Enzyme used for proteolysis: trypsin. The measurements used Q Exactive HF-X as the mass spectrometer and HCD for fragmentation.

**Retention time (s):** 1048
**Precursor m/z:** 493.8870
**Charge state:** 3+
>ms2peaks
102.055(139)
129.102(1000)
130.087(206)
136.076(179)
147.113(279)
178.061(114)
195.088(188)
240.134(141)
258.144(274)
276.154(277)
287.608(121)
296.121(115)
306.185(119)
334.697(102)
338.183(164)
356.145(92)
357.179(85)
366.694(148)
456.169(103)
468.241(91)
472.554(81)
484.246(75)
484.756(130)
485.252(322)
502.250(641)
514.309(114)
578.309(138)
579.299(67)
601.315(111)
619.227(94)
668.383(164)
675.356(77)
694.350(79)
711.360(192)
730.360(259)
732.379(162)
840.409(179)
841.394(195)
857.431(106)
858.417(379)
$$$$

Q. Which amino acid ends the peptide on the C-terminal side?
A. K, lysine.

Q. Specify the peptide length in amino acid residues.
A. Residue count: 13.

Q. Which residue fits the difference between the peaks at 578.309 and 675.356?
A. The step is 97.047; proline (P) has residue mass 97.053 and matches it.

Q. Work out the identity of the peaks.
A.
- y1 +K, 147.113
- y5, 578.309
- y6 +P, 675.356
- y6++, 338.183
- y7 +G, 732.379
- y7++, 366.694
- b2 +GH, 195.088
- b4 +M(ox)N, 456.169
- b5 +Y, 619.227
- y1-H2O, 129.102
- y1-NH3, 130.087
- y5-CH4SO, 514.309
- y6-CH4SO++, 306.185
- y7-CH4SO, 668.383
- y7-CH4SO++, 334.697
- p-CH4SO+++, 472.554
- immonium E, 102.055
- immonium Y, 136.076

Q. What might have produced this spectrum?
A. GHM(ox)NYEGPGM(ox)ARK (99%)
Another precursor seems to contribute: KQEVPEEK/2 at m/z 493.76, with y2 276.154, y4 502.250, y5 601.315, y6 730.360, b7 840.409, y7 858.417